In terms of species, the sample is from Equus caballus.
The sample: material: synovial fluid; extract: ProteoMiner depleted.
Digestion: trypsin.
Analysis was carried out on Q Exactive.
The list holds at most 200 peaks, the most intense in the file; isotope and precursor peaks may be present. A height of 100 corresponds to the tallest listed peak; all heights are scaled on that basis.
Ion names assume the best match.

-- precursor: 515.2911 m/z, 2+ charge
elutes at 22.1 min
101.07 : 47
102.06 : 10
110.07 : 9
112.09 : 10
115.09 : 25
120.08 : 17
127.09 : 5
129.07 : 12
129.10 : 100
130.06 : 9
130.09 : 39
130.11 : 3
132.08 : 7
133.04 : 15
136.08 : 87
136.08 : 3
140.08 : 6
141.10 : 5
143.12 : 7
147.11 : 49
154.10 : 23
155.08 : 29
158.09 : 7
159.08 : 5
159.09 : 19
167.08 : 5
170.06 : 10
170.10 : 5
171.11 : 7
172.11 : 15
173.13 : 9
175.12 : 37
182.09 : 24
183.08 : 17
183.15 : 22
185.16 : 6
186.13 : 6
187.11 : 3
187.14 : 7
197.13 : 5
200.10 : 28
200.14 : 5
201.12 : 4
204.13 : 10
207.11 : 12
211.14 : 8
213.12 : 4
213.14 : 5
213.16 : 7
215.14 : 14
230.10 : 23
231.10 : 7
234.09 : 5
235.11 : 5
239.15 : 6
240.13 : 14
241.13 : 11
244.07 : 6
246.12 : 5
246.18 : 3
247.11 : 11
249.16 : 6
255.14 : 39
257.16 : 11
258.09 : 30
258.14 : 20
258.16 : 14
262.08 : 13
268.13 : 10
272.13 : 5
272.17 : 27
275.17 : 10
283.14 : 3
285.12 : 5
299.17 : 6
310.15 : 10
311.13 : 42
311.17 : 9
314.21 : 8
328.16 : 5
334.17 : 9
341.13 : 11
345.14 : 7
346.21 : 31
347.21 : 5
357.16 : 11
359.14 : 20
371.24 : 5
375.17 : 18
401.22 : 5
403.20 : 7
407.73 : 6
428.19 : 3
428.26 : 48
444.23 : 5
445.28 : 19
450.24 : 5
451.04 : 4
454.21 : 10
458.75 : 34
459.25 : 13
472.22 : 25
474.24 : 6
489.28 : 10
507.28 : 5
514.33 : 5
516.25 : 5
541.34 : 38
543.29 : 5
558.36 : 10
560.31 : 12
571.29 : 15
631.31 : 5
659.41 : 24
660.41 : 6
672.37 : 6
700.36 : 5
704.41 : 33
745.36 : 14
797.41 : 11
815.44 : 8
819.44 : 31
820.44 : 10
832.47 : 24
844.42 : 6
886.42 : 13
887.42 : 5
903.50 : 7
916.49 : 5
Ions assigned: y1 at 147.11, y2 at 275.17, y3 at 346.21, y4 at 445.28, y5 at 558.36, y6 at 659.41, y7 at 819.44, y8 at 916.49, y8^2 at 458.75, b2 at 211.14, b4 at 472.22, y1-H2O at 129.10, y1-NH3 at 130.09, y2-H2O at 257.16, y2-NH3 at 258.14, y7-H2O^2 at 401.22, y8-NH3^2 at 450.24, b4-H2O at 454.21, a2 at 183.15, a4 at 444.23, internal VAQ at 299.17, internal TLV at 314.21, internal PC(cam)T-H2O at 341.13, internal C(cam)TL-H2O at 357.16, internal PC(cam)T at 359.14, internal C(cam)TL at 375.17, internal C(cam)TLV at 474.24, internal PC(cam)TLV at 571.29, Q immonium at 101.07, C(cam) immonium at 133.04, y1-H2O 13C at 130.11, y3 13C at 347.21, y8^2 13C at 459.25, y6 13C at 660.41, y7 13C at 820.44
First choice: LPC(cam)TLVAQK (near certain, 99%)
Calculated mass: 1028.5689 Da
Backbone bonds with an ion: 8 of 8
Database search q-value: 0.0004
Organism: Equus caballus
Residues whose order the peaks leave open: none